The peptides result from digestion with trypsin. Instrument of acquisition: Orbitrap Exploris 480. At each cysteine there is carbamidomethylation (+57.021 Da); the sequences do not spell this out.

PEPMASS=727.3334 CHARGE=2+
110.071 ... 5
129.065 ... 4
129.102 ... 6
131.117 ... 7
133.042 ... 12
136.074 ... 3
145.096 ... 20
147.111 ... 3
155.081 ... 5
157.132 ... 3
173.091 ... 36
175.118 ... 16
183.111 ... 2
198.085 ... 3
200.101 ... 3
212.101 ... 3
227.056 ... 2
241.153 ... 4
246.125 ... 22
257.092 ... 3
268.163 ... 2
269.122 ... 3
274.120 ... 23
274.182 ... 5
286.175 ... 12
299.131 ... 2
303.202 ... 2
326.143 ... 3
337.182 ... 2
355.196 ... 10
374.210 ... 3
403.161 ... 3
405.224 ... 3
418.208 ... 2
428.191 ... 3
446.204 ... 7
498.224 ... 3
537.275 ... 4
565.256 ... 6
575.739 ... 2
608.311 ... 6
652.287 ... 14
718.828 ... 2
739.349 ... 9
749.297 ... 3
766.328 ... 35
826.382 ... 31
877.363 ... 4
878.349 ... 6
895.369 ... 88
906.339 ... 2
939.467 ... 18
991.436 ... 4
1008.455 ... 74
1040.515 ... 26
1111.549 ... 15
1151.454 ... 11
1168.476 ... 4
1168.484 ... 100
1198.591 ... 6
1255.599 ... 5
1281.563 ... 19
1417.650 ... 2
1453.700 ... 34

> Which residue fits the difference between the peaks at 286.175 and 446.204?
Spacing 160.029 -> cysteine (C) with carbamidomethylation, residue mass 160.031.

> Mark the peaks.
  133.042 imm. C(cam)
  145.096 a2
  155.081 b2-H2O
  173.091 b2
  175.118 y1
  246.125 internal IC-CO
  268.163 b3-H2O
  274.120 internal IC
  286.175 b3
  403.161 internal CIE
  405.224 y3
  418.208 a4
  428.191 b4-H2O
  446.204 b4
  565.256 y4
  575.739 y9-H2O++
  652.287 y5
  749.297 y6-NH3
  766.328 y6
  877.363 y7-H2O
  878.349 y7-NH3
  895.369 y7
  991.436 y8-NH3
  1008.455 y8
  1151.454 y9-NH3
  1168.484 y9
  1281.563 y10

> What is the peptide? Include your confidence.
TAICIENSCMVR
Probability correct: 0.99
Also possible: none found
Apparently also in the isolation window: AGAGSATLSMAYAGAR [z=2] - b2 129.065, b3 200.101, y4 374.210, y5 537.275, y6 608.311, y7 739.349, y8 826.382, y9 939.467, y10 1040.515, y11 1111.549, y13 1255.599